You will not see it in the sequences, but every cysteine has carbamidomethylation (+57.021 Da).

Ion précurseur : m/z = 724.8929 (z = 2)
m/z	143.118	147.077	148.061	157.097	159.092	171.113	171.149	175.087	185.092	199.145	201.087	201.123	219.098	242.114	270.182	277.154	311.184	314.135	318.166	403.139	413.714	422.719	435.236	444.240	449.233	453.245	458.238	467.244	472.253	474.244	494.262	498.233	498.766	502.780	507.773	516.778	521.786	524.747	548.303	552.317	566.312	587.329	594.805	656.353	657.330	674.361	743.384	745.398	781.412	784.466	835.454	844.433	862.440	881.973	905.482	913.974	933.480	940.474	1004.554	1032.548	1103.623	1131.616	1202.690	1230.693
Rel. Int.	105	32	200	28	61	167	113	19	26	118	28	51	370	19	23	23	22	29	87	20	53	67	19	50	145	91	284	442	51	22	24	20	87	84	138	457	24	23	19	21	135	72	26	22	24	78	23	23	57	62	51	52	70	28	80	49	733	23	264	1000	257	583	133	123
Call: GPRYLSSTAVVVAE
Reliability: high
Modified residues: none
Theoretical neutral mass: 1447.7671 Da
Error: +2.9 ppm
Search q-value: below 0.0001
From protein: UDP-N-acetylglucosamine transporter (Slc35a3, Q8R1T4)
Taxon: Mus musculus
Observed mass: 1447.771 Da
Peak assignments:
ion	m/z
int. AV-28	143.118
y1	148.061
int. AV	171.113
int. VV-28	171.149
int. VV	199.145
y2-18	201.087
int. LS	201.123
y2	219.098
int. AVV	270.182
int. YL	277.154
b3	311.184
y3	318.166
b8-18^2	422.719
b9-18^2	458.238
b9^2	467.244
b4	474.244
b10-18^2	507.773
b10^2	516.778
b11^2	566.312
b5	587.329
b6-18	656.353
b6-17	657.330
b6	674.361
b7-18	743.384
b8-18	844.433
b8	862.440
a9	905.482
b9	933.480
a10	1004.554
b10	1032.548
a11	1103.623
b11	1131.616
a12	1202.690
b12	1230.693

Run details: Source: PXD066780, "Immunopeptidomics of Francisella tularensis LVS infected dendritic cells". Keep in mind that nobody digested this sample with a protease before measuring it. Acquisition instrument: Q Exactive.